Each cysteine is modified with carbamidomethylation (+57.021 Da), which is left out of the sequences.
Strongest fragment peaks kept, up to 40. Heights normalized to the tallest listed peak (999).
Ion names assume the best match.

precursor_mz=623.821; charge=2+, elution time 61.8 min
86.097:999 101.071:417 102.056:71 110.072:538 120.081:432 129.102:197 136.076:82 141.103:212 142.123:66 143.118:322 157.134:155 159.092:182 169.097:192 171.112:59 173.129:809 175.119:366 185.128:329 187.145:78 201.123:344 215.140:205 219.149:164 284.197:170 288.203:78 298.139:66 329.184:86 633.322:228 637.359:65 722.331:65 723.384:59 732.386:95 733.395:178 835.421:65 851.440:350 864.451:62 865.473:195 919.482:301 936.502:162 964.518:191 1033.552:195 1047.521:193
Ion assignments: 175.12 y1 | 288.20 y2 | 633.32 y5 | 732.39 y6 | 201.12 b2 | 329.18 b3 | 173.13 a2 | 86.10 L/I immonium | 101.07 Q immonium | 102.06 E immonium | 159.09 W immonium
Suggested sequence: TVQWVTDELR
Reliability: 0.90
Mods: none
Molecular formula: C55H87N15O18
Cleavages seen: 6 of 9
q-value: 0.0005
Observed mass: 1245.627 Da
Residues the ladder does not order: T1-V2, T6-E8

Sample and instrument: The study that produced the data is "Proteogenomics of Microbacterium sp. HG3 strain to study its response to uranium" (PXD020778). Organism(s): Microbacterium sp. Sample details: strain: HG3. Proteins were cut into peptides with trypsin. Data acquired on Q Exactive HF.